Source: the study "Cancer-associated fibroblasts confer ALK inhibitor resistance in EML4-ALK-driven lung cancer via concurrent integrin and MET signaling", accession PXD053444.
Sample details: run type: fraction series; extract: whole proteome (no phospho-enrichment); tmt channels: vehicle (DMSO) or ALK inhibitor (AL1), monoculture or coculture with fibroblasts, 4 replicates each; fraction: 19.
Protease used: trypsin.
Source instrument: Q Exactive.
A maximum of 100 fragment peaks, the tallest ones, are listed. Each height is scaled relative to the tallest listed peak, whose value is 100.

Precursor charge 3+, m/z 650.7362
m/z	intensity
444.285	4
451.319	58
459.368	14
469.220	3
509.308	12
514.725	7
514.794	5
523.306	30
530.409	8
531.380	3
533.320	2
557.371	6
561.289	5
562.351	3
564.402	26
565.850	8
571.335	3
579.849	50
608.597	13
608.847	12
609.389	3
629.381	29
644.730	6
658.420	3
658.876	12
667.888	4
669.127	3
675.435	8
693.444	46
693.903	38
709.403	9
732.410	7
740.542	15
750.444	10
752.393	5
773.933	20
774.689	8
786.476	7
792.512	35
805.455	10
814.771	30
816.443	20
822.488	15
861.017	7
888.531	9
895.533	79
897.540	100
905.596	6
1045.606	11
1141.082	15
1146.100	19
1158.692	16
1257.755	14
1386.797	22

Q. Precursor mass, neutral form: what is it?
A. Multiplying (m/z − 1.00728) by 3 gives a neutral mass of 1949.187 Da.

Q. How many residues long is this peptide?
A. It has 11 residues.

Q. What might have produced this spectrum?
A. {"[TMTpro]-RTLQNQLVELK[TMTpro]": 0.99}

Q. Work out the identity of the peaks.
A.
451.319	y1
514.794	b6-NH3(2+)
523.306	b6(2+)
564.402	y2
571.335	b7-NH3(2+)
579.849	b7(2+)
629.381	b8(2+)
644.730	precursor-H2O(3+)
658.420	b3-NH3
675.435	y3-H2O
693.444	y3
693.903	b9(2+)
750.444	b10(2+)
786.476	b4-NH3
792.512	y4
905.596	y5
1045.606	b6
1158.692	b7
1257.755	b8
1386.797	b9

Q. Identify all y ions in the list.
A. y1, y2, y3, y4 and y5.

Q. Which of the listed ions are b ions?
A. b6, b7, b8, b9 and b10.